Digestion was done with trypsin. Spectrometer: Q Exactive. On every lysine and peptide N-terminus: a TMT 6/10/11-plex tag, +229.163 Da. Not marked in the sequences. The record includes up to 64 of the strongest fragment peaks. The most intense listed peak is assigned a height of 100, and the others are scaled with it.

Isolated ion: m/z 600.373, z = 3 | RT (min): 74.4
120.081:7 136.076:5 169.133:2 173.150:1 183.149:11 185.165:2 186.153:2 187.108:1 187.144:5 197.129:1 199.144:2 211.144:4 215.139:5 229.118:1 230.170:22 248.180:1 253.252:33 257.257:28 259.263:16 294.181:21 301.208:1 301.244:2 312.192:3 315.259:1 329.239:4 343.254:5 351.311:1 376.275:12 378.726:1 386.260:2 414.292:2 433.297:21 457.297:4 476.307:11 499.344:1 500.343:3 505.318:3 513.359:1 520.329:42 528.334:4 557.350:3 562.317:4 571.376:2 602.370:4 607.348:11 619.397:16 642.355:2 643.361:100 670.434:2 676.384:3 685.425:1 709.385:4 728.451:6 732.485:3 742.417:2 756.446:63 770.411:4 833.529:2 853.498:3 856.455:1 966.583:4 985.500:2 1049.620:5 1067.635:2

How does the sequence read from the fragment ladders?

The precursor m/z of 600.373 at charge 3+ translates to a neutral mass of 1798.097 Da.

y series read C-terminus first; origin at water plus a proton (19.018):
y1 376.275: +357.257 = K(+229.16)
y2 433.297: +57.022 = G
y3 520.329: +87.032 = S
y4 619.397: +99.068 = V
y5 732.485: +113.088 = L/I
y6 833.529: +101.044 = T
Remaining mass between the last y ion and MH+: 965.58 = a gap that this step does not resolve

b series (read from the N-terminus; start 1.007, a proton):
b1 343.254: +342.247 = L/I with the terminal +229.16
b2 457.297: +114.043 = N
b3 528.334: +71.037 = A
b4 643.361: +115.027 = D
b5 756.446: +113.085 = L/I
b6 853.498: +97.052 = P
b7 966.583: +113.085 = L/I
b8 1067.635: +101.052 = T

The matching peptide is LNADIPITLVSGK; 1798.097 Da is its calculated mass. Caveat: nothing in these steps tells L from I.

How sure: 99%
Fragment annotation:
* 376.275 = y1 +K
* 433.297 = y2 +G
* 520.329 = y3 +S
* 619.397 = y4 +V
* 732.485 = y5 +L
* 833.529 = y6 +T
* 343.254 = b1 +L
* 457.297 = b2 +N
* 528.334 = b3 +A
* 643.361 = b4 +D
* 756.446 = b5 +I
* 853.498 = b6 +P
* 966.583 = b7 +I
* 1067.635 = b8 +T
* 602.370 = y4-NH3
* 1049.620 = b8-H2O
* 315.259 = a1
* 500.343 = a3
* 728.451 = a5
* 183.149 = internal-IP-CO
* 187.108 = internal-VS
* 187.144 = internal-IT-CO
* 197.129 = internal-IT-H2O
* 211.144 = internal-IP
* 215.139 = internal-IT
* 229.118 = internal-DI
* 294.181 = internal-PIT-H2O
* 312.192 = internal-PIT
* 230.170 = intact tag